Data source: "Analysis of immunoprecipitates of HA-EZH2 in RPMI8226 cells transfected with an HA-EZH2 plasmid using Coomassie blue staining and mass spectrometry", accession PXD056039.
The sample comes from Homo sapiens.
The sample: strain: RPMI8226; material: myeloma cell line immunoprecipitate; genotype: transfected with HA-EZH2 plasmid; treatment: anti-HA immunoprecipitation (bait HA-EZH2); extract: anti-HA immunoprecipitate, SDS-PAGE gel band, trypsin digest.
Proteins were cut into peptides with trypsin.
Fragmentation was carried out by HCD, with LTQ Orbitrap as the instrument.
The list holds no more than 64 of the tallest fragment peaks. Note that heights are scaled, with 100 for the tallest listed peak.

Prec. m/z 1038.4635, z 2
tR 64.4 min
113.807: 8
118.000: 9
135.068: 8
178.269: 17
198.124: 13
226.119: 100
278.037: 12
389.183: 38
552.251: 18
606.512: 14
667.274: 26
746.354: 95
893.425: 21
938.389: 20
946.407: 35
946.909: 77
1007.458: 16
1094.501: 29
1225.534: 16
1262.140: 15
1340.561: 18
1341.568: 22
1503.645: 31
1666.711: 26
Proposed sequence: IAPQYYDMSNFPQC[Carbamidomethyl]E[Methyl]AK
Probability correct: 85%
Other possibilities: none
Theoretical neutral mass: 2074.9128 Da; Error: -0.2 ppm; Explained intensity: 85%; Bonds covered: 9 of 16; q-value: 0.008; Protein match: ATP-dependent RNA helicase DHX15 (DHX15, O43143); Neutral mass: 2074.912 Da
Annotated peaks: internal PQ-CO = 198.124 | internal PQ = 226.119 | internal PQY = 389.183 | internal PQYY = 552.251 | internal PQYYD = 667.274 | y6+ = 746.354 | y7+ = 893.425 | y15++ = 946.407 | y15++ isotope = 946.909 | y8+ = 1007.458 | y9+ = 1094.501 | y10+ = 1225.534 | y11+ = 1340.561 | y11+ isotope = 1341.568 | y12+ = 1503.645 | y13+ = 1666.711